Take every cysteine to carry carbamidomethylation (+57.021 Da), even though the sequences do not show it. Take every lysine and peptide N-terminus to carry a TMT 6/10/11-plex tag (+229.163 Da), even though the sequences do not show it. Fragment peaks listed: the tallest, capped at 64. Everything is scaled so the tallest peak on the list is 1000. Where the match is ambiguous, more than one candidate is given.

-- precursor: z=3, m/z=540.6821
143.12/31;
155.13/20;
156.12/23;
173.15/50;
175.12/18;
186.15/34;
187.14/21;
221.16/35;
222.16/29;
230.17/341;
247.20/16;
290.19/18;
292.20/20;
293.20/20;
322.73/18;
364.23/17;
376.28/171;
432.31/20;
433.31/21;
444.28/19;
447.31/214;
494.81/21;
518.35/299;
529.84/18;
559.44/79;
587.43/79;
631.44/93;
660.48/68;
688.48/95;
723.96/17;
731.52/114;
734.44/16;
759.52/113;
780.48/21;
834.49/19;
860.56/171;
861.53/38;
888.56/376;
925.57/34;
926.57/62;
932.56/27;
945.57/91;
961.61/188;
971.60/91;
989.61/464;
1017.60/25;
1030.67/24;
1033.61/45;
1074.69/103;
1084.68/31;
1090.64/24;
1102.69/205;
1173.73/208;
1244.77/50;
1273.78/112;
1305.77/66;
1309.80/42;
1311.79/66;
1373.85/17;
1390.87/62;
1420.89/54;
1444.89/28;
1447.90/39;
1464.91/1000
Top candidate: KTAETIAAK
Confidence in the match: confident
Chemical formula: C64[13C]12H133N14[15N]3O20; Monoisotopic mass: 1619.0226 Da; Mass error: +1.1 ppm; Matched intensity: 62%; Bond coverage: 8 of 8; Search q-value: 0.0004; From protein: ABC-type transporter, periplasmic component: NitT family (H16_A0359, Q0KER1); Residues: 305-313; Organism: Cupriavidus necator; Order not shown by the fragments: none
Explained peaks:
ion	m/z
b5	989.61
b4	888.56
tag ion	230.17
y3	518.35
y2	447.31
b7	1173.73
b6	1102.69
a5	961.61
y1	376.28
a4	860.56
a3	731.52
b3	759.52
a6	1074.69
b2	688.48
y4	631.44
b5-H2O	971.60
a1	559.44
b1	587.43
a2	660.48
b8	1244.77
y8	1033.61
y6	861.53
b6-H2O	1084.68
y7	932.56

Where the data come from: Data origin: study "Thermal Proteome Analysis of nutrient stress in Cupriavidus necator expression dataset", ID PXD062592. The analysed material came from Cupriavidus necator H16. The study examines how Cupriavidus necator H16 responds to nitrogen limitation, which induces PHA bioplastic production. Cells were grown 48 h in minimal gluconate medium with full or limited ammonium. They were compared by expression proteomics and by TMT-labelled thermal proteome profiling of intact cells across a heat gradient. Recorded for this sample: strain: H16; material: cells. The digest was prepared with trypsin. MS/MS acquired on Q Exactive. Processing: isotope clusters collapsed and converted to charge 1; other peaks left as measured.